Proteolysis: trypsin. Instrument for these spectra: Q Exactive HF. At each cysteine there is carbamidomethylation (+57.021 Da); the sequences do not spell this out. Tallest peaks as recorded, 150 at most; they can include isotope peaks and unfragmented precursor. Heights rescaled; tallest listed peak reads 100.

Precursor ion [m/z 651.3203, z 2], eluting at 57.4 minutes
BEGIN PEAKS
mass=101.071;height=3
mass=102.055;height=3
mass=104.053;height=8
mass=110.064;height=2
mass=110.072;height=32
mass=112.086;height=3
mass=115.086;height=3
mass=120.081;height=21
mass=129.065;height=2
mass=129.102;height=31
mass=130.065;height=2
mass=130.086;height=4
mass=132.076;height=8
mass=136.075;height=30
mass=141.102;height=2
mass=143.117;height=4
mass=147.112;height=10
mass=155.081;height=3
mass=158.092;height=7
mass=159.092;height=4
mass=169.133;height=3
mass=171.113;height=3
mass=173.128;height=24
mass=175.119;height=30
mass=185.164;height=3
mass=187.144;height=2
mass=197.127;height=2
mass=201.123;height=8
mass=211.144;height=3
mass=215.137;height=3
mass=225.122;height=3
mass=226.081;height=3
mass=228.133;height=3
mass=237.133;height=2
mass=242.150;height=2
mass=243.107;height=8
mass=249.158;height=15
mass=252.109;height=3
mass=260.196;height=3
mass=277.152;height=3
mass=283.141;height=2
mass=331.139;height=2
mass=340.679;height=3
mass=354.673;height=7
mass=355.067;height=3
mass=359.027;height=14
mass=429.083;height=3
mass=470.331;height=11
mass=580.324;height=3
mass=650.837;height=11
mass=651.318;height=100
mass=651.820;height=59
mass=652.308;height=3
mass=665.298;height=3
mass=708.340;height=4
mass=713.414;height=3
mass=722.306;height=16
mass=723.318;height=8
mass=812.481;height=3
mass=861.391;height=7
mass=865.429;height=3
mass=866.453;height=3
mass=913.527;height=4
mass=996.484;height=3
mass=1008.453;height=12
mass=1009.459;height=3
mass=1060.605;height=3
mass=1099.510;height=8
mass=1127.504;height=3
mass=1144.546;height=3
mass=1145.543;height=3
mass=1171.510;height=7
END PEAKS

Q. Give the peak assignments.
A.
175.119  y1 +R
665.298  y5
722.306  y6 +G
277.152  b2 +LY
580.324  b4 +FR
865.429  b7 +GPM
996.484  b8 +M
1127.504  b9 +M
158.092  y1-17
861.391  y7-17
1008.453  y8-17
1171.510  y9-17
249.158  a2
651.318  p^2+
104.053  imm M
112.086  imm R-17
120.081  imm F
136.075  imm Y
651.820  p^2+ isotope
1009.459  y8-17 isotope

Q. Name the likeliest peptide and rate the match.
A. LYFRGPMMMR - 99%

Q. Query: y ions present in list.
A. y1, y5 and y6.